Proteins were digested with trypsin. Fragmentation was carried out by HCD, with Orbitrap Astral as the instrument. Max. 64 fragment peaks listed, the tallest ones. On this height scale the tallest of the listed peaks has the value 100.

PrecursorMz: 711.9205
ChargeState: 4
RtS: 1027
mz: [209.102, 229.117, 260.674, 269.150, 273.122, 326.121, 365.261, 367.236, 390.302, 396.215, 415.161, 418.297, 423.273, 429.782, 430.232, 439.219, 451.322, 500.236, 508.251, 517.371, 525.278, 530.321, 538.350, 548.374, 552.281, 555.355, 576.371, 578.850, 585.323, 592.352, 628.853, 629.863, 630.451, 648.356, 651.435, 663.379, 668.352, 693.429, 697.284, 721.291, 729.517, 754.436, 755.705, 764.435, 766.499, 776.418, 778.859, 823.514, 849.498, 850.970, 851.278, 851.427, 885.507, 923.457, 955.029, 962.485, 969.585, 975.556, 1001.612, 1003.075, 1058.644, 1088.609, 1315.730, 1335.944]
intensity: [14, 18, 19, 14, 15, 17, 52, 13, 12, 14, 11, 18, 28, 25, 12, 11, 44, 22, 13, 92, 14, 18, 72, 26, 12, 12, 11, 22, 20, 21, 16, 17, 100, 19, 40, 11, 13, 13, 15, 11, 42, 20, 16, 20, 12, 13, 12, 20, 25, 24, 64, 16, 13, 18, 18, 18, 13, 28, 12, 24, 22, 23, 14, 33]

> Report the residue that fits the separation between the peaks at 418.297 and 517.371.
The spacing comes out at 99.074. That corresponds to valine (V), residue mass 99.068.

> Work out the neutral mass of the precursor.
First m/z − 1.00728, then × 4: 2843.653 Da.

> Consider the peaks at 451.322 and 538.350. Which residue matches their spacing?
The residue mass of serine (S) is 87.032, which matches the gap of 87.028.

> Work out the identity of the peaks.
451.322 (y(1)), 538.350 (y(2)), 651.435 (y(3)), 823.514 (y(5)), 418.297 (b(1)), 517.371 (b(2)), 630.451 (b(3)), 729.517 (b(4)), 1058.644 (b(7)), 955.029 (b(15)^2), 260.674 (y(2)-H2O^2), 578.850 (y(8)-H2O^2), 849.498 (y(13)-H2O^2), 885.507 (y(14)-NH3^2), 969.585 (b(6)-H2O), 1088.609 (b(18)-H2O^2), 390.302 (a(1)), 209.102 (internal AH), 229.117 (internal VE)

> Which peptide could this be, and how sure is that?
(tmtpro)-IVIVEEAAEVLEAHTIATLSK(tmtpro)
Conf.: very high

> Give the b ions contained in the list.
b1, b2, b3, b4, b7 and b15.

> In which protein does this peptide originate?
NFX1-type zinc finger-containing protein 1 (ZNFX1, Q9P2E3), residues 1002 to 1022.